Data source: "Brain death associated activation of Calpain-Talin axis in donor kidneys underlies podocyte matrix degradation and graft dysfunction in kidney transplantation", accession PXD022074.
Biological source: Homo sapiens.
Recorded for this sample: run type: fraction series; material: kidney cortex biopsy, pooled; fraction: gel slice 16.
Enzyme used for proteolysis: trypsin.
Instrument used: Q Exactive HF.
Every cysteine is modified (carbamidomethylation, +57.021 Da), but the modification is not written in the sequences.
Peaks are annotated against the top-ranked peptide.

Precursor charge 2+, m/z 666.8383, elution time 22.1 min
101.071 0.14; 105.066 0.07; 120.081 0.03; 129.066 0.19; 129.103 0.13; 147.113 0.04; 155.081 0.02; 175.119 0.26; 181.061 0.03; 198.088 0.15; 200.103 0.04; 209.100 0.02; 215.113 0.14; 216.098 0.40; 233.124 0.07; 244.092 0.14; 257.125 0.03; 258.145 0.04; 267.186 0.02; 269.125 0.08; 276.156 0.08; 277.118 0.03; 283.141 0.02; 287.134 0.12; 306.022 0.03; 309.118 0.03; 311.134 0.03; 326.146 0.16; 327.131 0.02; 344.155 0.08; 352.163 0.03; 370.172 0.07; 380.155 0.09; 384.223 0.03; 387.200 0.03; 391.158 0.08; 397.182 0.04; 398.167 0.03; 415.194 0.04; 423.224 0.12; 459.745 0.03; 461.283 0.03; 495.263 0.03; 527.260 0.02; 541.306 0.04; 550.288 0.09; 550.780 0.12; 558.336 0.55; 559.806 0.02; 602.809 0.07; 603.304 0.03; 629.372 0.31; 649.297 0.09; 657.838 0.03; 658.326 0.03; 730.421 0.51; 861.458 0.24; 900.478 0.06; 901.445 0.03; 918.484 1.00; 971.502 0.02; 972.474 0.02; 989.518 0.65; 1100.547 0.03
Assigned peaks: 175.119 = y1; 461.283 = y4; 558.336 = y5; 629.372 = y6; 730.421 = y7; 861.458 = y8; 918.484 = y9; 459.745 = y9(2+); 989.518 = y10; 495.263 = y10(2+); 602.809 = y12(2+); 129.066 = b2; 216.098 = b3; 344.155 = b4; 415.194 = b5; 541.306 = y5-17; 900.478 = y9-18; 971.502 = y10-18; 1100.547 = y11-17; 550.288 = y11-18(2+); 550.780 = y11-17(2+); 198.088 = b3-18; 326.146 = b4-18; 327.131 = b4-17; 397.182 = b5-18; 398.167 = b5-17; 101.071 = a2; 387.200 = a5; 657.838 = parent-18(2+); 658.326 = parent-17(2+); 155.081 = PG internal; 200.103 = QA internal; 257.125 = QAG internal; 269.125 = ASQ-18 internal; 287.134 = ASQ internal; 384.223 = PGTK internal
Top candidate: GASQAGMTAPGTKR (confidence 99%)
Chemical formula: C53H93N19O19S
Theoretical neutral mass: 1331.6616 Da
Precursor error: +0.3 ppm
Intensity explained: 79%
Protein's organism: Homo sapiens
Observed mass: 1331.662 Da
Order taken from the database: G1-A2, G11-K13